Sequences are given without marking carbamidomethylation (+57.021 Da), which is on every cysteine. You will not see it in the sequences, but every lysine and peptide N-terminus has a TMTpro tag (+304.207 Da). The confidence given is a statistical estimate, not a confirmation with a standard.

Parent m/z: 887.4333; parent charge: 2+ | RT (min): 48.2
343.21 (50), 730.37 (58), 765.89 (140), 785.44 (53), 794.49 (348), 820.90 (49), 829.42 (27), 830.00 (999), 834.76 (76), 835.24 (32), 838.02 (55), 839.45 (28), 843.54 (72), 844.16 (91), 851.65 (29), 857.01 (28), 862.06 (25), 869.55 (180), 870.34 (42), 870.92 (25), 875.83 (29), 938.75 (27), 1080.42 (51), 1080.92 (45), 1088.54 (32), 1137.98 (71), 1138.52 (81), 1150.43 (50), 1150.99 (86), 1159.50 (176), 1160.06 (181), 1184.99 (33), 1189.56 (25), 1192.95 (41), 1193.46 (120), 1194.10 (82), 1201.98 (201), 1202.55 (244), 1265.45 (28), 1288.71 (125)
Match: EAPQGDDATVGGGAGAP, probability 90%
Modifications: only the fixed ones
Elemental formula: C67[13C]7H117N19[15N]2O29
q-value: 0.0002
Protein match: Phosphatase (KY5_1499c, A0A291Q4U6)
Residues: 212-228
Taxon: Streptomyces formicae
Order not fixed by the main ion series: E1-Q4, G5-A8, G11-P17
Ions assigned:
b4: 730.37
b8: 1088.54
b9 +T: 1189.56
b10 +V: 1288.71

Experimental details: Sample from Streptomyces formicae. Proteins were subjected to digestion with trypsin. Mass spectrometer Orbitrap Eclipse, fragmentation CID. Fragment masses are of low resolution, good to about 0.5 m/z.